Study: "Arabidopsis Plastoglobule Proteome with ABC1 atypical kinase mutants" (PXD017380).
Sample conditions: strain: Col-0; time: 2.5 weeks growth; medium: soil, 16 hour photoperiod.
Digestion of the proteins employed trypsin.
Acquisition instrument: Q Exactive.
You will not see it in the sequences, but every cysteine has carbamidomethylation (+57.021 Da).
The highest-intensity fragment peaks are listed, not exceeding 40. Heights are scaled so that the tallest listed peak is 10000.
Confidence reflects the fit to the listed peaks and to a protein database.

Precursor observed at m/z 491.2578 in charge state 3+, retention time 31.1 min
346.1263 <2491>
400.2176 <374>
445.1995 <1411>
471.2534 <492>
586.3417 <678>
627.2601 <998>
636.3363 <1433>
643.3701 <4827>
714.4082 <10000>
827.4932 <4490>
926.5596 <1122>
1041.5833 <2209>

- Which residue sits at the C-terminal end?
  Residue: lysine (K).

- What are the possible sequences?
  AETEDVIAGWRPK (0.99)

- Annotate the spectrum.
  internal TED: 346.1263
y4: 586.3417
b6-H2O: 627.2601
y11++: 636.3363
y5: 643.3701
y6: 714.4082
y7: 827.4932
y8: 926.5596
y9: 1041.5833

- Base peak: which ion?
  The peak at m/z 714.4082 is the ion y6, which here means the last 6 residues (AGWRPK), charge 1+.

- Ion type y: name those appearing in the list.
  y4, y5, y6, y7, y8, y9 and y11.

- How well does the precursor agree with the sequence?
  Taking 491.2562 as the calculated m/z, the error equals +3.3 ppm.